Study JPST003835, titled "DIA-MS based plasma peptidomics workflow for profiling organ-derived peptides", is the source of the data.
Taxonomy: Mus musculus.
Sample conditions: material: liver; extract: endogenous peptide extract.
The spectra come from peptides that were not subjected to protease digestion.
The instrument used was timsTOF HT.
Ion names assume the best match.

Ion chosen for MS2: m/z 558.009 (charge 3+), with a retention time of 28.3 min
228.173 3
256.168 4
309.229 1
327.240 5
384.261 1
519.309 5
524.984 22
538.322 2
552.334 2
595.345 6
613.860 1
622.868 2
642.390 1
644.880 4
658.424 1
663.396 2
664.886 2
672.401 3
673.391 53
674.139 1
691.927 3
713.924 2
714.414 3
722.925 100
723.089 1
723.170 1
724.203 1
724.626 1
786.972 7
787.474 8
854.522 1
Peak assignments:
| m/z | ion |
|---|---|
| 228.17 | b2 |
| 256.17 | int. VGV |
| 309.23 | b3-18 |
| 327.24 | b3 |
| 384.26 | b4 |
| 524.98 | y15(3+) |
| 538.32 | y10(2+) |
| 552.33 | prec-17(3+) |
| 595.35 | y11(2+) |
| 644.88 | y12(2+) |
| 658.42 | y6 |
| 673.39 | y13(2+) |
| 713.92 | y14-18(2+) |
| 714.41 | y14-17(2+) |
| 722.93 | y14(2+) |
| 786.97 | y15(2+) |
| 787.47 | y15(2+) isotope |
| 854.52 | y8-17 |
Leading candidate: VKVGVNGFGRIGRLVT
Confidence: 90%
Modifications: none; Chemical formula: C75H130N24O19; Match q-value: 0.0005; Stretches of unproven order: G7-R10, I11-T16